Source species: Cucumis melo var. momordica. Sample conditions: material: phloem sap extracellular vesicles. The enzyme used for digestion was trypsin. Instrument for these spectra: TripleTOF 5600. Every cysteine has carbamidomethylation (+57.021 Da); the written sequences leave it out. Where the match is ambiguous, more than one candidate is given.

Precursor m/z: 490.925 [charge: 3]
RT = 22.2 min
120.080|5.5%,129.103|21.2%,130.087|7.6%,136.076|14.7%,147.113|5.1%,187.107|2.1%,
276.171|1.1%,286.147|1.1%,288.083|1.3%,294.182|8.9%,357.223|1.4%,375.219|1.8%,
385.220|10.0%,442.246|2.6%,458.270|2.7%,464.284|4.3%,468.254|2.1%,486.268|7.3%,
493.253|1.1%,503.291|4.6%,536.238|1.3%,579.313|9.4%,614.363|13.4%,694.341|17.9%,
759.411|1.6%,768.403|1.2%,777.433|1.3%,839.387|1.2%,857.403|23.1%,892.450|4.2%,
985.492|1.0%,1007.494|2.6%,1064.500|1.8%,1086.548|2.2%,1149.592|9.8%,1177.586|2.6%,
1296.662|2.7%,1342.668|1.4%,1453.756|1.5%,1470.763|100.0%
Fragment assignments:
- 120.080: b2-NH3^2
- 129.103: y1-H2O
- 130.087: y1-NH3
- 136.076: imm. Y
- 147.113: y1
- 276.171: y2-H2O
- 288.083: internal DDG
- 294.182: y2
- 357.223: a3
- 385.220: b3
- 458.270: a4
- 464.284: y4
- 468.254: b4-H2O
- 486.268: b4
- 493.253: y8^2
- 579.313: y5
- 614.363: b5
- 694.341: y6
- 759.411: b6-H2O
- 777.433: b6
- 839.387: y7-H2O
- 857.403: y7
- 892.450: b7
- 985.492: y8
- 1007.494: b8
- 1064.500: b9
- 1086.548: y9
- 1149.592: a10
- 1177.586: b10
- 1296.662: y11-H2O
- 1470.763: parent
Leading candidate: RVETKYDDGIFK
Chance of being right: 99%
Modifications: none
Formula: C66H103N17O21
Theoretical neutral mass: 1469.7514 Da
Share of listed intensity explained: 94%
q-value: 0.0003
Taxon: Cucumis melo
Measured neutral mass: 1469.753 Da
Order not fixed by the main ion series: R1-E3